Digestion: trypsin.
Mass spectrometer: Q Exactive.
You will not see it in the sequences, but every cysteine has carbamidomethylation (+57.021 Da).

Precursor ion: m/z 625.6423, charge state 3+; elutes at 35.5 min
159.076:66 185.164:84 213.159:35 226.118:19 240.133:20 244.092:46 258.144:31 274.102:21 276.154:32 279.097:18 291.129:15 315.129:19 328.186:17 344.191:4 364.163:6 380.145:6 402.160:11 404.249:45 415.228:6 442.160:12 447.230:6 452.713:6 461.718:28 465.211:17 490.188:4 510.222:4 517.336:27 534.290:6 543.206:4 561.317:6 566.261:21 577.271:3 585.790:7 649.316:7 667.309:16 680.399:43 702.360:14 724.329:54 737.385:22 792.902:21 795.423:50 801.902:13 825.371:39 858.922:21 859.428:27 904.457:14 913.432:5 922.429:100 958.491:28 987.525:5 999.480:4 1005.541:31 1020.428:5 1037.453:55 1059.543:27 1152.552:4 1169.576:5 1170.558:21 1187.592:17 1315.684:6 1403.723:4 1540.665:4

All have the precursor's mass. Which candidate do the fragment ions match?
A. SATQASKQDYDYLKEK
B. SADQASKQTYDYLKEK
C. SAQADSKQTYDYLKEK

Result: B, SADQASKQTYDYLKEK. Matched b and y ion counts: 8 for A, 14 for B and 11 for C.

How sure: high, 99%
Peak identities: 159.076 b2, 795.423 y6, 404.249 y3, 680.399 y5, 276.154 y2, 258.144 y2-H2O, 958.491 y7, 517.336 y4, 859.428 y14^2 isotope, 1059.543 y8, 737.385 y12^2, 792.902 y13-NH3^2, 274.102 b3, 1170.558 y9-NH3, 858.922 y14^2, 315.129 int. ADQ, 1187.592 y9, 442.160 int. YDY, 402.160 b4, 585.790 y9-NH3^2, 380.145 int. TYD, 415.228 int. QASK, 534.290 int. YLKE, 1315.684 y10, 1169.576 y9-H2O, 344.191 int. SKQ, 543.206 b6-NH3